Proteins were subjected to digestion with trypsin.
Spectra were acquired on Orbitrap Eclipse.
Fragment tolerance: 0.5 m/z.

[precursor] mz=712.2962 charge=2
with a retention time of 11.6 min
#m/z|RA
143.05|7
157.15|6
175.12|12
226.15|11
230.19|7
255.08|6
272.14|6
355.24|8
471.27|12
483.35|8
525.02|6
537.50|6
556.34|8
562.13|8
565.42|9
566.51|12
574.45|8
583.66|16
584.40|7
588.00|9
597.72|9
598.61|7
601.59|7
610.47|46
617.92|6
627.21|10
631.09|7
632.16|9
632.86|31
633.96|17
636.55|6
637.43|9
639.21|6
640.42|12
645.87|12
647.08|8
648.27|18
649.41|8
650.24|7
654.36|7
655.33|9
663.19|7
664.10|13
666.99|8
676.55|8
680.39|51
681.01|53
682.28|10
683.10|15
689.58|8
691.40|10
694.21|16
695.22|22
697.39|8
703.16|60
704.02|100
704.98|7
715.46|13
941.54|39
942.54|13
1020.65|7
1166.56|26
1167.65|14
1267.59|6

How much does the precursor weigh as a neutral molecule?
From (m/z − 1.00728) × 2 we get 1422.578 Da.

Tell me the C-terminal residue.
R, arginine.

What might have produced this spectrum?
C[+57.0215]PPQPEHC[+57.0215]EGGR
Estimated probability: 99%

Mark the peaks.
* 157.15 = y1-H2O
* 175.12 = y1
* 230.19 = a2
* 272.14 = y3-NH3
* 355.24 = b3
* 471.27 = y8^2
* 483.35 = b4
* 691.40 = b6-H2O
* 697.39 = y6-H2O
* 703.16 = parent-H2O^2
* 715.46 = y6
* 941.54 = y8
* 942.54 = y8 iso1
* 1166.56 = y10
* 1167.65 = y10 iso1

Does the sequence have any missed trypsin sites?
Zero missed sites.

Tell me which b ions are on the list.
b3 and b4.

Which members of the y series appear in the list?
y1, y6, y8 and y10.

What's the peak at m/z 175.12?
m/z 175.12 is identified as y1, representing the last residue (R), charge 1+.